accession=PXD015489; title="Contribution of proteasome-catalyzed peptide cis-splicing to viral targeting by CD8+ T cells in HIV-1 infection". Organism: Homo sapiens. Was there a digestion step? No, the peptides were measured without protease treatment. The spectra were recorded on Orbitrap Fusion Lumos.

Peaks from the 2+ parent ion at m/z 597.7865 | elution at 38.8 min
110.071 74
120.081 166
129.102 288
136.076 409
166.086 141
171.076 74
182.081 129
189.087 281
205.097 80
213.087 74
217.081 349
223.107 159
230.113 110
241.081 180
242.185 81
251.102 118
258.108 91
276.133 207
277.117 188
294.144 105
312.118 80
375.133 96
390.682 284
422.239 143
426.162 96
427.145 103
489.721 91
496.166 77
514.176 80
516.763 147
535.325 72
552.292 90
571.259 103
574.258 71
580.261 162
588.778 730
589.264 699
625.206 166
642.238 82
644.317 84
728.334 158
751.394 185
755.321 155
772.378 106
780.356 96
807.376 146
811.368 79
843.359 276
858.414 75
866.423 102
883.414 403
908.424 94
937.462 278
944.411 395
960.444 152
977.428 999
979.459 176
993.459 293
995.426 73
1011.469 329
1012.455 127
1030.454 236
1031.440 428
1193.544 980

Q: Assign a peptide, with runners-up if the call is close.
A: QEADSELKQF (99%)

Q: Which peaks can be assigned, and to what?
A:
mz,ion
120.081,F immonium
166.086,y1+
230.113,a2+
241.081,b2-NH3+
258.108,b2+
276.133,y2-H2O+
277.117,y2-NH3+
294.144,y2+
312.118,b3-NH3+
422.239,y3+
426.162,b4-H2O+
427.145,b4-NH3+
514.176,b5-NH3+
535.325,y4+
588.778,precursor-H2O++
642.238,b6-H2O+
751.394,y6+
755.321,b7-H2O+
866.423,y7+
883.414,b8-H2O+
937.462,y8+
1011.469,b9-H2O+
1012.455,b9-NH3+

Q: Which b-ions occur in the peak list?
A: b2.